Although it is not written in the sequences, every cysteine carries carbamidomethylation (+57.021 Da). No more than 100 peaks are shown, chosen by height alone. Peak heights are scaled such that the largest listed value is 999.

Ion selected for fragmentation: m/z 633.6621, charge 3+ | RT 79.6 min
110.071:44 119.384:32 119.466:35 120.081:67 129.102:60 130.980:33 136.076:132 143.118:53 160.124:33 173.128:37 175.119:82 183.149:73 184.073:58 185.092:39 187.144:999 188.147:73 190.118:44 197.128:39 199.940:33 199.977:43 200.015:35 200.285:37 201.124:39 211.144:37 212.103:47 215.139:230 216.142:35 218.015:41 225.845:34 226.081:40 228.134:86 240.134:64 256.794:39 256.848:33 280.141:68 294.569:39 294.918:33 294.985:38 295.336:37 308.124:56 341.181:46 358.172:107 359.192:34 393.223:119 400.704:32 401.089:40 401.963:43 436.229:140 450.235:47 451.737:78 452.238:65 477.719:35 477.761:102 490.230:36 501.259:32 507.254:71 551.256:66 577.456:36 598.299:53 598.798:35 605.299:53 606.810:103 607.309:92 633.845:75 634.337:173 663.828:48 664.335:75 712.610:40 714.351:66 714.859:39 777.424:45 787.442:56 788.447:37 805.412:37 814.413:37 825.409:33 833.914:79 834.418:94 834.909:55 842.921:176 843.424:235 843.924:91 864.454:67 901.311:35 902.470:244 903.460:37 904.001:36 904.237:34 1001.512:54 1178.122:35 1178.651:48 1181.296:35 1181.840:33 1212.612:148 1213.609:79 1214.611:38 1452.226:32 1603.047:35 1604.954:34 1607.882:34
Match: TLGSLTNPNHSLIDFNR, probability 0.99
PTMs: none
Elemental formula: C82H131N25O27
Mass error: -0.1 ppm
Explained intensity: 52%
Backbone bonds with an ion: 13 of 16
Protein match: Glutamyl-tRNA(Gln) amidotransferase subunit B, mitochondrial (A0A0F7SKD6)
Location: 132-148
Protein's organism: Phaffia rhodozyma
Labelled peaks:
110.071 imm(H)
120.081 imm(F)
173.128 int SL-CO
175.119 y(1)
187.144 a(2)
188.147 a(2) isotope
197.128 b(2)-H2O
201.124 int SL
212.103 int NP
215.139 b(2)
216.142 b(2) isotope
341.181 b(4)-H2O
359.192 b(4)
436.229 y(3)
490.230 int IDFN
501.259 y(8)(2+)
551.256 y(4)
598.299 y(10)-NH3(2+)
598.798 y(10)-NH3(2+) isotope
606.810 y(10)(2+)
607.309 y(10)(2+) isotope
663.828 y(11)(2+)
664.335 y(5)
714.351 y(12)(2+)
777.424 y(6)
805.412 y(14)-H2O(2+)
814.413 y(14)(2+)
833.914 y(15)-H2O(2+)
834.418 y(15)-NH3(2+)
842.921 y(15)(2+)
843.424 y(15)(2+) isotope
843.924 y(15)(2+) 2nd isotope
864.454 y(7)
1001.512 y(8)
1212.612 y(10)
1213.609 y(10) isotope
1214.611 y(10) 2nd isotope

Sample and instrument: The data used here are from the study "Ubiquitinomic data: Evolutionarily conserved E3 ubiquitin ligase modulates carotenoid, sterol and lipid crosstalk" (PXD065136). In terms of species, the sample is from Phaffia rhodozyma. Sample conditions: strain: CBS 6938; material: cells; time: 12 h culture; extract: K-ε-GG ubiquitin remnant peptide enrichment. Cleaved with trypsin. These are HCD spectra acquired on Q Exactive HF-X.